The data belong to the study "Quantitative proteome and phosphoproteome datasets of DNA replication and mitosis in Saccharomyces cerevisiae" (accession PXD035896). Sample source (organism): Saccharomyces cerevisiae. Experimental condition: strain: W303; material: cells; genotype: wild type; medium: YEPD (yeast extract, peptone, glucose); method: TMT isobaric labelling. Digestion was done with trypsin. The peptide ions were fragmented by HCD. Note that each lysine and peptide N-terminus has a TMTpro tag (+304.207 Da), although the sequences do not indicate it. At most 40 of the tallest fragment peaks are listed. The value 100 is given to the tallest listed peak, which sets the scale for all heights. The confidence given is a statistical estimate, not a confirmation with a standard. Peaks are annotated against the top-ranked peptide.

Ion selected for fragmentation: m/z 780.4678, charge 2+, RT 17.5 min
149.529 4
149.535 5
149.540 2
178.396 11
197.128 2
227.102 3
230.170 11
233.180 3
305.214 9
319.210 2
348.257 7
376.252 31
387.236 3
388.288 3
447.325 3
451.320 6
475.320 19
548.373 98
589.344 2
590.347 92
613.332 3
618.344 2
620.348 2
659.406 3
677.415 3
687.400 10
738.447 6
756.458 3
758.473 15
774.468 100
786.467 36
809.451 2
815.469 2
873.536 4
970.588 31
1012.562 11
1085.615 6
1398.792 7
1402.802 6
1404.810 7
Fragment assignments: 774.468 (y4), 548.373 (y2), 590.347 (b3), 786.467 (b5), 376.252 (b1), 970.588 (y6), 475.320 (b2), 758.473 (a5), 1012.562 (b7), 687.400 (b4), 305.214 (intact tag), 348.257 (a1), 451.320 (y1), 1085.615 (y7), 873.536 (y5), 677.415 (y3), 227.102 (int PE), 447.325 (a2), 756.458 (y4-H2O), 659.406 (y3-H2O), 197.128 (int PV)
Top hit: AVDPVPEPK, confident
Share of listed intensity explained: 85%
Species: Saccharomyces cerevisiae